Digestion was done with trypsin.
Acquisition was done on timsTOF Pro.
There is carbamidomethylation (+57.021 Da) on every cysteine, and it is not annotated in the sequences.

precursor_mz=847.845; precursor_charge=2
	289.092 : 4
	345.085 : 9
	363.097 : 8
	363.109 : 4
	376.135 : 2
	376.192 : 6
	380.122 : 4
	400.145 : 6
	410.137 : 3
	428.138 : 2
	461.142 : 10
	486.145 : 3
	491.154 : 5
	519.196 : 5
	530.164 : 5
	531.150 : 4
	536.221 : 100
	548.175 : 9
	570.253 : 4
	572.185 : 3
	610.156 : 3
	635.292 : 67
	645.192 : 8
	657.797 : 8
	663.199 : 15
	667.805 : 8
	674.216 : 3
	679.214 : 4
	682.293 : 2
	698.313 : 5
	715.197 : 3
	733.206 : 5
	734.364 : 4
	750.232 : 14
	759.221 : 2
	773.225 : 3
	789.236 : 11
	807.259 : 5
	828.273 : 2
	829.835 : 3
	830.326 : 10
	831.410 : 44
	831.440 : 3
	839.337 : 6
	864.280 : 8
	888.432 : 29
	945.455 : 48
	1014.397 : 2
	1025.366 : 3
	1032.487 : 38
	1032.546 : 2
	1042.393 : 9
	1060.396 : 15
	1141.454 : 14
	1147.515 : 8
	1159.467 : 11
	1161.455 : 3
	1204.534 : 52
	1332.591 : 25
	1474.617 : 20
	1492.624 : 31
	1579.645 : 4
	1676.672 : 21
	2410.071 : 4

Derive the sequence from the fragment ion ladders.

The neutral mass is 1693.675 Da for the 2+ precursor at m/z 847.845.

Beginning at water plus a proton (19.018), read the y ions from the C-terminus:
y(n) 376.192: +357.174 = residues not identified by this step
y(n) 536.221: +160.029 = C(+57.02)
y(n) 635.292: +99.071 = V
y(n) 734.364: +99.072 = V
y(n) 831.410: +97.046 = P
y(n) 888.432: +57.022 = G
y(n) 945.455: +57.023 = G
y(n) 1032.487: +87.032 = S
y(n) 1147.515: +115.028 = D
y(n) 1204.534: +57.019 = G
y(n) 1332.591: +128.057 = Q
y(n) 1492.624: +160.033 = C(+57.02)
y(n) 1579.645: +87.021 = S
MH+ minus the last y ion: 115.04 = D

b series, N-terminal residue first, counted from a proton (1.007):
b(n) 363.097: +362.090 = residues not identified by this step
b(n) 491.154: +128.057 = Q
b(n) 548.175: +57.021 = G
b(n) 663.199: +115.024 = D
b(n) 750.232: +87.033 = S
b(n) 807.259: +57.027 = G
b(n) 864.280: +57.021 = G
b(n) 1060.396: +196.116 = tentatively P + V, order unknown
b(n) 1159.467: +99.071 = V

These steps get as far as DSCQGDSGGPVVC(357.174 Da), leaving the gaps open.

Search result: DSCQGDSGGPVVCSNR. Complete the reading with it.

SNR weighs 357.176, for the gap of 357.174.
Whole peptide: calculated 1693.678 Da, measured 1693.675.

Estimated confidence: 99%
Peak identities: 345.09: b3-H2O | 363.10: b3 | 376.19: y3 | 461.14: CQGD internal | 491.15: b4 | 519.20: y4-NH3 | 530.16: b5-H2O | 531.15: b5-NH3 | 536.22: y4 | 548.18: b5 | 635.29: y5 | 645.19: b6-H2O | 657.80: y13-H2O++ | 663.20: b6 | 733.21: b7-NH3 | 734.36: y6 | 750.23: b7 | 789.24: b8-H2O | 807.26: b8 | 831.41: y7 | 839.34: precursor-NH3++ | 864.28: b9 | 888.43: y8 | 945.46: y9 | 1032.49: y10 | 1042.39: b11-H2O | 1060.40: b11 | 1141.45: b12-H2O | 1147.52: y11 | 1159.47: b12 | 1204.53: y12 | 1332.59: y13 | 1474.62: y14-H2O | 1492.62: y14 | 1579.65: y15